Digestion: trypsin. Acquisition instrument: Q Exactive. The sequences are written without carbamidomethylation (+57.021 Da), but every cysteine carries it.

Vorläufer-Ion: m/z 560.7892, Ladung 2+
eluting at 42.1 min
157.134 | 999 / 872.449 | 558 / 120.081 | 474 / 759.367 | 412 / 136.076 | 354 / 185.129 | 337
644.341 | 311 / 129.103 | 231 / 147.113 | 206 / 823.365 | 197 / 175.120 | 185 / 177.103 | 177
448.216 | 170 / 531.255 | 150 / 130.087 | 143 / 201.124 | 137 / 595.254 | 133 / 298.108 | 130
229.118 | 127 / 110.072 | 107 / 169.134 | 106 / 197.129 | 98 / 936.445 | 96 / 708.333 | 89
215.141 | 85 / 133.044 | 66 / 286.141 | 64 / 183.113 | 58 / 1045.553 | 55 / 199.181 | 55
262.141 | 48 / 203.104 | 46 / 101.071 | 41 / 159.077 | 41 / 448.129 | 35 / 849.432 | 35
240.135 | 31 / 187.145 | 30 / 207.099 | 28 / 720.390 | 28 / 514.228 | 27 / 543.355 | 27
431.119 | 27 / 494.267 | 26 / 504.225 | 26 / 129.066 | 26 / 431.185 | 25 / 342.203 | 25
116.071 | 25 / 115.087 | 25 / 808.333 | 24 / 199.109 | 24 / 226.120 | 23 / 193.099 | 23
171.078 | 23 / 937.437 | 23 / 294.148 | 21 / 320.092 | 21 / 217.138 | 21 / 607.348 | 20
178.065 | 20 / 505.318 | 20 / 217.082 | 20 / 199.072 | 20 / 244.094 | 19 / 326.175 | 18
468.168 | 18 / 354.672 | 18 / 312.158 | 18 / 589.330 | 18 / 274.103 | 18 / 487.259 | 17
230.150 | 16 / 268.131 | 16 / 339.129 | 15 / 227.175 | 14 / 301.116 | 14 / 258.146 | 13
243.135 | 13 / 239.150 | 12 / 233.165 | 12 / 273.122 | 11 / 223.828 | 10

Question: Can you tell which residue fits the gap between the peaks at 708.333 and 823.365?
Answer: The step is 115.032; aspartate (D) has residue mass 115.027 and matches it.

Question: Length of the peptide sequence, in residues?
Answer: 10 residues long.

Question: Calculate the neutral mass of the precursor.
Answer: It is 1119.564 Da, since (m/z − 1.00728) × 2 gives that value.

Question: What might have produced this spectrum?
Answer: AILDIM[Oxidation]GSER
How sure: near certain, 99%

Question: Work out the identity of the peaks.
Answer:
a2: 157.134
y1: 175.120
b2: 185.129
GSE internal: 274.103
ILD internal: 342.203
y6 2+: 354.672
y4-NH3: 431.185
y4: 448.216
y5-CH4SO: 531.255
y5: 595.254
y6-CH4SO: 644.341
y6: 708.333
y7-CH4SO: 759.367
y7: 823.365
y8-CH4SO: 872.449
y8: 936.445

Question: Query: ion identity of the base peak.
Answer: m/z: 157.134 | Ion: a2 | Description: the first 2 residues (AI), charge 1+, minus CO

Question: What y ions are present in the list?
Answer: y1, y4, y5, y6, y7 and y8.

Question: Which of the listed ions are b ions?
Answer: b2.